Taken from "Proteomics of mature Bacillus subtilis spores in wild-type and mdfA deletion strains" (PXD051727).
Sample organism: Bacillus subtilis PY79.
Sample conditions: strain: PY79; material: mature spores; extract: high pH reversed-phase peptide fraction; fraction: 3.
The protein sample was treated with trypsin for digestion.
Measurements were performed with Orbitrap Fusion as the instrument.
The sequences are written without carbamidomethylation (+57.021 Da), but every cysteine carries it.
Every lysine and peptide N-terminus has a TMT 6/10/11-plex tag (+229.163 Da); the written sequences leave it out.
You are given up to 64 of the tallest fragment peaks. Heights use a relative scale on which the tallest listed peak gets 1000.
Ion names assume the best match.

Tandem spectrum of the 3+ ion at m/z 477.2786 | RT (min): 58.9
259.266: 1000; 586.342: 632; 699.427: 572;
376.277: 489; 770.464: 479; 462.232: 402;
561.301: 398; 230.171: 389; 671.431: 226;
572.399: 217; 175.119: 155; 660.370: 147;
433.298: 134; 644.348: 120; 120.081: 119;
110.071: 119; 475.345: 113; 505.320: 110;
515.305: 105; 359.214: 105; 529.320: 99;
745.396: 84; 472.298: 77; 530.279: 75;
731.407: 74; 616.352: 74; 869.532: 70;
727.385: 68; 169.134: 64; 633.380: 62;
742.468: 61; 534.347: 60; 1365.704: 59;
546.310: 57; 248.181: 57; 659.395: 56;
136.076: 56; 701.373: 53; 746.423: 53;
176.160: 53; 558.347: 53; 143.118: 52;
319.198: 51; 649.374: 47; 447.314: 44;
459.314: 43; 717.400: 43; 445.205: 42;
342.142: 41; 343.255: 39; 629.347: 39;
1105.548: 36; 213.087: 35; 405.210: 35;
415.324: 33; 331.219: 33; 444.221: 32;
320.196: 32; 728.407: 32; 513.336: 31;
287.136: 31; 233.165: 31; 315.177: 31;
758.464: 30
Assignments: {"175.119": "y1", "230.171": "tag ion", "287.136": "y2-NH3", "331.219": "a1", "359.214": "b1", "405.210": "y3", "444.221": "y4-H2O", "445.205": "y4-NH3", "462.232": "y4", "472.298": "b2", "529.320": "b3", "558.347": "a4", "561.301": "y5", "586.342": "b4", "660.370": "y6", "671.431": "a5", "699.427": "b5", "731.407": "y7", "742.468": "a6", "770.464": "b6", "869.532": "b7"}
Assignment: ELGGLAVVGTER (firm)
Modified residues: only the fixed ones; Formula: C59[13C]4H109N16[15N]O20; Calculated mass: 1428.8139 Da; Precursor mass error: +0.0 ppm; Explained intensity: 50%; Bond coverage: 10 of 11; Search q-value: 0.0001; Protein: Protein translocase subunit SecA (secA, P28366); Protein positions: 501-512; Protein's organism: Bacillus subtilis; Precursor neutral mass: 1428.814 Da; Residues whose order the peaks leave open: T10-E11